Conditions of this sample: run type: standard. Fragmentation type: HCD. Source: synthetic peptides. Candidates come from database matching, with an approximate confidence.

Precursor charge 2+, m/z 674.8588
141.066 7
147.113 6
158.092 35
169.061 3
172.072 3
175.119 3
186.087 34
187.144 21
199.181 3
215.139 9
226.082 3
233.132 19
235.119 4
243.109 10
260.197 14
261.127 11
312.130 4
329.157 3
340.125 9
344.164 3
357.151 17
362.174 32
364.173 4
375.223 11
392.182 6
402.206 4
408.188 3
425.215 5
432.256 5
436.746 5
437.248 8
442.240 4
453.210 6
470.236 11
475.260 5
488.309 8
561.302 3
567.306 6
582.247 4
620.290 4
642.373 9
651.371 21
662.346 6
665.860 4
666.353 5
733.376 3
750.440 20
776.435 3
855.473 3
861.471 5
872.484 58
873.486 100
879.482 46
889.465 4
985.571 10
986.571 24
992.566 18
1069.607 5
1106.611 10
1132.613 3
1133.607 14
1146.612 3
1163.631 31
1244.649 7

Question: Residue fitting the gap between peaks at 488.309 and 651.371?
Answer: Taking the difference yields 163.062, in agreement with tyrosine (Y), residue mass 163.063.

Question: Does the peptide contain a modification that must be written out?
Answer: No, nothing to report.

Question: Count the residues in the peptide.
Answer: A total of 12 residues.

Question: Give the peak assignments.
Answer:
m/z 147.113: y(1)+ +K
m/z 260.197: y(2)+ +I
m/z 375.223: y(3)+ +D
m/z 488.309: y(4)+ +L
m/z 651.371: y(5)+ +Y
m/z 750.440: y(6)+ +V
m/z 879.482: y(7)+ +E
m/z 992.566: y(8)+ +I
m/z 1106.611: y(9)+ +N
m/z 1163.631: y(10)+ +G
m/z 186.087: b(2)+ +NA
m/z 243.109: b(3)+ +G
m/z 357.151: b(4)+ +N
m/z 470.236: b(5)+ +I
m/z 861.471: y(7)-H2O+
m/z 1146.612: y(10)-NH3+
m/z 169.061: b(2)-NH3+
m/z 226.082: b(3)-NH3+
m/z 340.125: b(4)-NH3+
m/z 453.210: b(5)-NH3+
m/z 582.247: b(6)-NH3+
m/z 158.092: a(2)+
m/z 329.157: a(4)+
m/z 442.240: a(5)+
m/z 665.860: prec-H2O++
m/z 172.072: int(GN)
m/z 392.182: int(EVY)

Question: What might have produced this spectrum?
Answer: NAGNIEVYLDIK (99%)

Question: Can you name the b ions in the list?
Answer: b2, b3, b4 and b5.